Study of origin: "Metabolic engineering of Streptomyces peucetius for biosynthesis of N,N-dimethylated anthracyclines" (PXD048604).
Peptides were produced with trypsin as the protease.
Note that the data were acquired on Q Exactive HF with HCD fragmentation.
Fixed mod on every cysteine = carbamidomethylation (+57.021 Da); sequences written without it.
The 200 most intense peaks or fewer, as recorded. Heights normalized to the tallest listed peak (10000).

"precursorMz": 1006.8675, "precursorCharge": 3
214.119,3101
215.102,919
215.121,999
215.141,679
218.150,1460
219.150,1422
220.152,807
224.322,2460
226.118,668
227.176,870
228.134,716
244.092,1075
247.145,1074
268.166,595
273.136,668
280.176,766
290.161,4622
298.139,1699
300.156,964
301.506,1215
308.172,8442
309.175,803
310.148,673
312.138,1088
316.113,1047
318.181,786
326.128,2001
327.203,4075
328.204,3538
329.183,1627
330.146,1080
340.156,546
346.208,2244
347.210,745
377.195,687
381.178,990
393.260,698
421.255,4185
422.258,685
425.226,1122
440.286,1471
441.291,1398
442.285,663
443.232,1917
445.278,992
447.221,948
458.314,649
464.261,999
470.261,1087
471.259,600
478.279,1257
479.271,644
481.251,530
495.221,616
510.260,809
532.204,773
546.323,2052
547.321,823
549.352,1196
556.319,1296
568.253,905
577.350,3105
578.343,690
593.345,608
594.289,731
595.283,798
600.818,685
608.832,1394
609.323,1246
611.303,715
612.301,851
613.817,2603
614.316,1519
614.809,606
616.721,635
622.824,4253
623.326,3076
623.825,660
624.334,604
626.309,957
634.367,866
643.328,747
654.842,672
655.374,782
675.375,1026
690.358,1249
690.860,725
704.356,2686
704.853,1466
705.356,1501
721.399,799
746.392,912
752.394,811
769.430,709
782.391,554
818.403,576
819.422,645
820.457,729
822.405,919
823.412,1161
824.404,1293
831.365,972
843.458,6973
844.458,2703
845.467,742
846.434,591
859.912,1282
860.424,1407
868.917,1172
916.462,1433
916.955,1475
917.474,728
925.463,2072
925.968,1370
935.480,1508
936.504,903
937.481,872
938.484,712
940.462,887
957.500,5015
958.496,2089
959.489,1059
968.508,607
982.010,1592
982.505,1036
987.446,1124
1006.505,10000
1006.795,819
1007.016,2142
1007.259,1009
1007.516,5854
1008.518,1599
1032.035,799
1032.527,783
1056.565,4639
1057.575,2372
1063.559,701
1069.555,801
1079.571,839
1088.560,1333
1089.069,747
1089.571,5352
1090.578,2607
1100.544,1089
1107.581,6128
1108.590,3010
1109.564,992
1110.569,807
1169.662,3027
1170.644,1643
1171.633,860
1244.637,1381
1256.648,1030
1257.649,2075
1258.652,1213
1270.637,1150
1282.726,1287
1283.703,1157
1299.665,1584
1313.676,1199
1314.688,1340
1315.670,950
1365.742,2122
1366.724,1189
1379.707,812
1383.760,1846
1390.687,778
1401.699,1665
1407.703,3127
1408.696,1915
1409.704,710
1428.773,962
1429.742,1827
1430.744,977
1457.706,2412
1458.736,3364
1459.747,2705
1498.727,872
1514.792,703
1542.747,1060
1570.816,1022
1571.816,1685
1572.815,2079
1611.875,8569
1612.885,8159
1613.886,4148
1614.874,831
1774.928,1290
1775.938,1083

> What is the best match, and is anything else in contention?
HGIIGVGSVDATHYPMTLIVNPAETVQAK (confidence 99%)

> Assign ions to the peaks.
| m/z | ion |
|---|---|
| 1611.875 | y15 |
| 308.172 | b3 |
| 1612.885 | y15 iso1 |
| 843.458 | y8 |
| 1107.581 | b12 |
| 1089.571 | b12-H2O |
| 957.500 | y9 |
| 1056.565 | y10 |
| 290.161 | b3-H2O |
| 622.824 | b13²⁺ |
| 421.255 | b4 |
| 1613.886 | y15 iso2 |
| 327.203 | int IVN |
| 1407.703 | b14 |
| 577.350 | b6 |
| 214.119 | int VN |
| 623.326 | b13²⁺ iso1 |
| 1169.662 | y11 |
| 1108.590 | b12 iso1 |
| 844.458 | y8 iso1 |
| 704.356 | b14²⁺ |
| 1090.578 | b12-H2O iso1 |
| 613.817 | b13-H2O²⁺ |
| 1057.575 | y10 iso1 |
| 346.208 | y3 |
| 958.496 | y9 iso1 |
| 925.463 | b18²⁺ |
| 546.323 | y5 |
| 443.232 | int PMTL |
| 1408.696 | b14 iso1 |
| 298.139 | int PAE |
| 329.183 | y3-NH3 |
| 982.010 | b19²⁺ |
| 1299.665 | y25²⁺ |
| 614.316 | b13-H2O²⁺ iso1 |
| 935.480 | b10 |
| 705.356 | b14²⁺ iso2 |
| 916.955 | b18-H2O²⁺ iso1 |
| 440.286 | int LIVN |
| 704.853 | b14²⁺ iso1 |
| 218.150 | y2 |
| 916.462 | b18-H2O²⁺ |
| 1244.637 | b13 |
| 925.968 | b18²⁺ iso1 |
| 1088.560 | b21²⁺ |
| 556.319 | int PMTLI |
| 1774.928 | y16 |
| 1282.726 | y12 |
| 859.912 | b17-H2O²⁺ |
| 478.279 | b5 |
| 549.352 | a6 |
| 868.917 | b17²⁺ |
| 312.138 | int PMT-H2O |
| 1775.938 | y16 iso1 |
| 330.146 | int PMT |
| 982.505 | b19²⁺ iso1 |
| 675.375 | y6 |
| 215.121 | int VN iso1 |
| 445.278 | y4 |
| 215.102 | int VD |
| 746.392 | y7 |
| 940.462 | y9-NH3 |
| 227.176 | int II |
| 634.367 | b7 |
| 1079.571 | b21-H2O²⁺ |
| 547.321 | y5 iso1 |
| 1379.707 | a14 |
| 309.175 | b3 iso1 |
| 721.399 | b8 |
| 280.176 | a3 |
| 1089.069 | b21²⁺ iso1 |
| 347.210 | y3 iso1 |
| 845.467 | y8 iso2 |
| 820.457 | b9 |
| 228.134 | int VQ |
| 1409.704 | b14 iso2 |
| 393.260 | a4 |
| 422.258 | b4 iso1 |
| 215.141 | int TL |
| 623.825 | b13²⁺ iso2 |
| 818.403 | b16²⁺ |